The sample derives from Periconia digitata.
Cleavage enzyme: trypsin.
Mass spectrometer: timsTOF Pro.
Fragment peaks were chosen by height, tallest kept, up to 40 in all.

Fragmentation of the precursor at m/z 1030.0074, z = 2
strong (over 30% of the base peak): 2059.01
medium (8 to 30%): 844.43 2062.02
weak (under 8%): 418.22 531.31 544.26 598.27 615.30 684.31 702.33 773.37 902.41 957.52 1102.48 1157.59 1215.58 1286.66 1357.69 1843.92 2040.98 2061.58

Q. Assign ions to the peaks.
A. y_4 = 418.22; y_5 = 531.31; b_6 = 544.26; b_7-NH3 = 598.27; b_7 = 615.30; b_8-H2O = 684.31; b_8 = 702.33; b_9 = 773.37; y_8 = 844.43; b_10 = 902.41; y_9 = 957.52; b_12 = 1102.48; y_11 = 1157.59; b_13 = 1215.58; y_12 = 1286.66; y_13 = 1357.69; y_19 = 1843.92; prec = 2059.01

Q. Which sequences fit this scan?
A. SQSLGAASAEEALPTDLPSSK
ID confidence: secure, 99%
Next best: none found

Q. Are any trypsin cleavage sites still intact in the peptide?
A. No, none.

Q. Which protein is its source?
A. Uncharacterized protein (PDIGIT_LOCUS15617, A0A9W4XVJ0), residues 320 to 340.

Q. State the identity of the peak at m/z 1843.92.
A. Peak at m/z 1843.92, assigned y_19: the last 19 residues (SLGAASAEEALPTDLPSSK), charge 1+.

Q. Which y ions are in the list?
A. y4, y5, y8, y9, y11, y12, y13 and y19.